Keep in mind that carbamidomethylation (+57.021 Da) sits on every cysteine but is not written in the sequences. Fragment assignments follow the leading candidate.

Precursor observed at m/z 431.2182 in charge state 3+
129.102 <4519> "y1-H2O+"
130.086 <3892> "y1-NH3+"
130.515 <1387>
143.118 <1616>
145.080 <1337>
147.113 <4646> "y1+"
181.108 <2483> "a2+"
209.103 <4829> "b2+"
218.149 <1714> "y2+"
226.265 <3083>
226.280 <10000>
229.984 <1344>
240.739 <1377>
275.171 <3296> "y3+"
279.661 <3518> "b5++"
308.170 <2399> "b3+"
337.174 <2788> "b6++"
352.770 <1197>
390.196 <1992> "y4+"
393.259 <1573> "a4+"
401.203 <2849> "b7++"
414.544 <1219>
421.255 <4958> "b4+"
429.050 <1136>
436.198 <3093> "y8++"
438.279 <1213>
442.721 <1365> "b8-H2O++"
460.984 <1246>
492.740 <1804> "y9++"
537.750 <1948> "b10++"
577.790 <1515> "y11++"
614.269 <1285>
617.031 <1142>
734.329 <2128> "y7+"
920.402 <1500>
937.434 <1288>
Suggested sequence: HAVLHDQTN[Deamidated]GAK - 0.98
Formula: C54H86N18O19
Calculated mass: 1290.6317 Da
Mass error: +0.9 ppm
Matched intensity: 65%
Cleavages seen: 11 of 11
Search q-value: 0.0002
Source protein: 2-oxoglutarate dehydrogenase, mitochondrial (CHLRE_12g537200v5, A0A2K3D581)
Protein positions: 680-691
Protein's organism: Chlamydomonas reinhardtii
Order taken from the database: none

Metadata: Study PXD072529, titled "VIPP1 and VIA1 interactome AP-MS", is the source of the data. Species in the dataset: Synechocystis sp. PCC 6803 and Chlamydomonas reinhardtii. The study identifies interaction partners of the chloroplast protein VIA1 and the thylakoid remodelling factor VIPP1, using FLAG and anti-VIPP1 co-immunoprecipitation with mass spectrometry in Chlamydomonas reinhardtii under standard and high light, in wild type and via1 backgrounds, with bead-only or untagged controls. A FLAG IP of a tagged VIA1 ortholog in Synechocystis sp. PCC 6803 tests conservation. Digested with trypsin. Ions fragmented via HCD.